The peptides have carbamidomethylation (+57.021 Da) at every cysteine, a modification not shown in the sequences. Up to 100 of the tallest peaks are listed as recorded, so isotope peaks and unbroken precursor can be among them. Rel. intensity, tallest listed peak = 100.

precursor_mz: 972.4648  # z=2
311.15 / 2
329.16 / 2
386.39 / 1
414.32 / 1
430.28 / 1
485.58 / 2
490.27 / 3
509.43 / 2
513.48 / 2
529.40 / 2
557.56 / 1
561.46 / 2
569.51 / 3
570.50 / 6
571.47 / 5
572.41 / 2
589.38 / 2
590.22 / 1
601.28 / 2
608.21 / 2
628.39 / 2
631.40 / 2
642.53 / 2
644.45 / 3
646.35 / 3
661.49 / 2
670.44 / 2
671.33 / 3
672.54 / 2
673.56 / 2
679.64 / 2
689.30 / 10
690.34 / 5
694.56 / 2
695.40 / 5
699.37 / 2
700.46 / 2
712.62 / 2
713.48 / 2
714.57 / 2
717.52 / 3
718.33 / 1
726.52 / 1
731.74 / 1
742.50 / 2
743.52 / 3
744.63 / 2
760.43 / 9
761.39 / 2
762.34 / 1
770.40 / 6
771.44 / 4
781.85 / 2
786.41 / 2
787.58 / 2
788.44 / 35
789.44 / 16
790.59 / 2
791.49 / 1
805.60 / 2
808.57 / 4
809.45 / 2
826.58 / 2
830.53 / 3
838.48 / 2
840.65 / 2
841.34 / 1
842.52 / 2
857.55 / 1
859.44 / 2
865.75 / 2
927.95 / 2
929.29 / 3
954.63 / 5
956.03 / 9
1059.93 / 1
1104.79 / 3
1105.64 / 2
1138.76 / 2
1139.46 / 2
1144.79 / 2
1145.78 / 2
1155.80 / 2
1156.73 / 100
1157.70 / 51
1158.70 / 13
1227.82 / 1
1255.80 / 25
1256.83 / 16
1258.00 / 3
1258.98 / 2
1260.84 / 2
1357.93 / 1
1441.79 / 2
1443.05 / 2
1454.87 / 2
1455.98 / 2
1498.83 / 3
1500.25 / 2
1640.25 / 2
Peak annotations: [(490.27, "y5"), (589.38, "y6 +V"), (717.52, "y7 +Q"), (830.53, "y8 +L"), (1156.73, "y11 +PND"), (1255.80, "y12 +V"), (628.39, "y12^2+"), (1441.79, "y13 +W"), (1498.83, "y14 +G"), (689.30, "b6"), (788.44, "b7 +V"), (1454.87, "b13"), (699.37, "y7-18"), (671.33, "b6-18"), (770.40, "b7-18"), (661.49, "a6"), (760.43, "a7"), (690.34, "b6 13C"), (718.33, "y7 13C"), (789.44, "b7 13C"), (1157.70, "y11 13C"), (1256.83, "y12 13C"), (1455.98, "b13 13C")]
Sequence: VCDAGWVPNDLQVGQTGK (prob. 0.99)
Modified residues: only the fixed ones | Monoisotopic mass: 1942.9207 Da | Error: -2.9 ppm | Share of listed intensity explained: 63% | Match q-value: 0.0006 | From protein: Electron transfer flavoprotein subunit alpha (etfA, Q1CZW7) | Location: 238-255 | Measured neutral mass: 1942.915 Da | Cleavage: one end was not made by the enzyme

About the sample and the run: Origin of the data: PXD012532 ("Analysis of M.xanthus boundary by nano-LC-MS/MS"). Organism: Myxococcus xanthus DK 1622. Conditions of this sample: strain: DK1622; material: colony cells from interaction zone; medium: CTT agar (1.5%); pairing: wild type with wild type (non-boundary); genotype: wild type. Protease for the digest: trypsin. Instrument and fragmentation method: LTQ Orbitrap Velos, CID. Low-resolution MS/MS; allow 0.5 m/z on fragment masses.